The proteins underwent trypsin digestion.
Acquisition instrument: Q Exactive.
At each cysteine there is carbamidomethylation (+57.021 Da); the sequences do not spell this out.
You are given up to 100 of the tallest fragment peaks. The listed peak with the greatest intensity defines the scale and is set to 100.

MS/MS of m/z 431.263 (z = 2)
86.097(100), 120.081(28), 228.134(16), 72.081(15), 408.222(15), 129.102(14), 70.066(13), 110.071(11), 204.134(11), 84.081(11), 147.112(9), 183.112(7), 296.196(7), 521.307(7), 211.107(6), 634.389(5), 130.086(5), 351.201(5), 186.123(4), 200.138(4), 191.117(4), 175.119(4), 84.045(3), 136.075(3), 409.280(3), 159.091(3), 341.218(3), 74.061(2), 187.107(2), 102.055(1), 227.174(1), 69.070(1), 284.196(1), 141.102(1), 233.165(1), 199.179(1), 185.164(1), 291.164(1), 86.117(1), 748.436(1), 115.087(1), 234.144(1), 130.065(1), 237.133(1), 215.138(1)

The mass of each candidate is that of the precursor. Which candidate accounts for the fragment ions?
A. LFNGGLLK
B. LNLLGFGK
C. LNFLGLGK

Candidate B, LNLLGFGK.

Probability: 99%
Marked peaks: [(84.08, "imm K-17"), (86.10, "imm L/I"), (120.08, "imm F"), (129.10, "y1-18"), (130.09, "y1-17"), (147.11, "y1"), (186.12, "y2-18"), (187.11, "y2-17"), (199.18, "int. LL-28"), (200.14, "a2"), (204.13, "y2"), (211.11, "b2-17"), (227.17, "int. LL"), (228.13, "b2"), (284.20, "int. LLG"), (341.22, "b3"), (351.20, "y3"), (408.22, "y4"), (521.31, "y5"), (634.39, "y6"), (748.44, "y7")]